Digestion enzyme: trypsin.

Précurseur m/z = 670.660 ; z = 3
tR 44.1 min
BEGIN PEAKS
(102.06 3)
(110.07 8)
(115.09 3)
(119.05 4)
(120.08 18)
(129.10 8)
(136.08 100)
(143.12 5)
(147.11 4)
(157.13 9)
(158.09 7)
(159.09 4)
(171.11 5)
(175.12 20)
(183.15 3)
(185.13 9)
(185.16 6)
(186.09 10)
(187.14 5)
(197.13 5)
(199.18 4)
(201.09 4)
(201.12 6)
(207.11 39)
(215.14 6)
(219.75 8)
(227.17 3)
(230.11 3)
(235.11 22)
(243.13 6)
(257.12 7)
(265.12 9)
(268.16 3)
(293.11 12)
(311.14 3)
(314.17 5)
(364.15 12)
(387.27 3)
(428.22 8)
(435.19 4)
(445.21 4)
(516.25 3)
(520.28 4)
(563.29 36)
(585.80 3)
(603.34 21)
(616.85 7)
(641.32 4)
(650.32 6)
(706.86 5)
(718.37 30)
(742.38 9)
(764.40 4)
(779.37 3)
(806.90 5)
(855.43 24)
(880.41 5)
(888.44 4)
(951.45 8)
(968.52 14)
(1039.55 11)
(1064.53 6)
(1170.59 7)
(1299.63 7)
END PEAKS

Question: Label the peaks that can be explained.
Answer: 175.12: y1 +R; 387.27: y3 +IV; 603.34: y5 +SE; 718.37: y6 +D; 855.43: y7 +H; 428.22: y7^2; 968.52: y8 +L; 1039.55: y9 +A; 520.28: y9^2; 1170.59: y10 +M; 585.80: y10^2; 1299.63: y11 +E; 650.32: y11^2; 706.86: y12^2 +I; 742.38: y13^2 +A; 806.90: y14^2 +E; 888.44: y15^2 +Y; 235.11: b2 +YA; 158.09: y1-NH3; 641.32: y11-H2O^2; 207.11: a2; 157.13: internal AI-CO; 185.13: internal AI; 201.09: internal EA; 215.14: internal IE-CO; 243.13: internal IE; 265.12: internal YE-CO; 293.11: internal YE; 314.17: internal EAI; 364.15: internal AYE; 435.19: internal AYEA; 445.21: internal AIEM; 102.06: immonium E; 110.07: immonium H; 136.08: immonium Y

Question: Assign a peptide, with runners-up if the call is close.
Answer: YAYEAIEMALHDSEIVR - 99%

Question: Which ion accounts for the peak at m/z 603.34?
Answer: At m/z 603.34 the ion is y5, which denotes the last 5 residues (SEIVR), charge 1+.

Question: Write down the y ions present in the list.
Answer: y1, y3, y5, y6, y7, y8, y9, y10, y11, y12, y13, y14 and y15.

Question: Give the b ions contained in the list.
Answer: b2.